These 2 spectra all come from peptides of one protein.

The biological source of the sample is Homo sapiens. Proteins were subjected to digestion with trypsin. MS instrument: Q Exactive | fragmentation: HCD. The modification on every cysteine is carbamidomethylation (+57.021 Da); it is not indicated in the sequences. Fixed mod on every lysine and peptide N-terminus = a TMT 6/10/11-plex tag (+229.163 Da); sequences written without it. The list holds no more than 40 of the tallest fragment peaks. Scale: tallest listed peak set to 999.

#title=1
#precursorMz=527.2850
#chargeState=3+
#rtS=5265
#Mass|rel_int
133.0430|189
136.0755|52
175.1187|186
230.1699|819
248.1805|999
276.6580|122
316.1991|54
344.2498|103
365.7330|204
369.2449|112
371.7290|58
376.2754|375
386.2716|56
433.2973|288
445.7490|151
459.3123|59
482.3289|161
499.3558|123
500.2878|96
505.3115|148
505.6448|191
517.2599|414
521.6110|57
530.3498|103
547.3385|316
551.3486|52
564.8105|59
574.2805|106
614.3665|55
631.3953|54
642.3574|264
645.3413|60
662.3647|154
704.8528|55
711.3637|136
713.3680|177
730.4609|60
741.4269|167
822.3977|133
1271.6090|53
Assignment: RICVCDNGK
Confidence: secure
Matched peaks: {"immonium C(cam)": 133.0430, "cleaved tag": 230.1699, "y1": 376.2754, "b1": 386.2716, "y2": 433.2973, "b2-NH3": 482.3289, "b2": 499.3558, "b6^2+": 517.2599, "precursor-NH3^3+": 521.6110, "y3": 547.3385, "b7^2+": 574.2805, "a3": 631.3953, "b3-NH3": 642.3574, "y4-NH3": 645.3413, "y4": 662.3647, "b4-NH3": 741.4269, "y5": 822.3977}

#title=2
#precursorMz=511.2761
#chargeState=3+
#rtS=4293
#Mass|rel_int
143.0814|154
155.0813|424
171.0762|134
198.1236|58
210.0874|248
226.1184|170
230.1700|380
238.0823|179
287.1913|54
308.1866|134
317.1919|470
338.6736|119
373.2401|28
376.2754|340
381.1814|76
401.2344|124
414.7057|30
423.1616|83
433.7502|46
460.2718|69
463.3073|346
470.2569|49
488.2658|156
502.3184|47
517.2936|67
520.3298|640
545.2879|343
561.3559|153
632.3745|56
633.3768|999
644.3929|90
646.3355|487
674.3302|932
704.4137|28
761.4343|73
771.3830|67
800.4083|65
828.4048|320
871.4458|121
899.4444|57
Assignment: GNSGEPGAP[Oxidation]GSK
Confidence: probable
Matched peaks: {"internal P[Oxidation]G-CO": 143.0814, "internal PG": 155.0813, "internal P[Oxidation]G": 171.0762, "internal PGA": 226.1184, "cleaved tag": 230.1700, "b1": 287.1913, "y4-H2O^2+": 308.1866, "y4^2+": 317.1919, "a2": 373.2401, "y1": 376.2754, "b2": 401.2344, "a3": 460.2718, "y2": 463.3073, "b3-H2O": 470.2569, "b3": 488.2658, "y3-H2O": 502.3184, "a4": 517.2936, "y3": 520.3298, "b4": 545.2879, "y4": 633.3768, "a5": 646.3355, "b5": 674.3302, "y5": 704.4137, "y6": 761.4343, "b6": 771.3830, "a7": 800.4083, "b7": 828.4048, "a8": 871.4458, "b8": 899.4444}

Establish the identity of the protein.
Collagen alpha-1(I) chain (COL1A1, P02452).

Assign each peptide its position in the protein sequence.
RICVCDNGK (59-67), GNSGEPGAPGSK (431-442).

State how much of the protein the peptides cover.
Coverage: 21 of 1464 residues, 1%.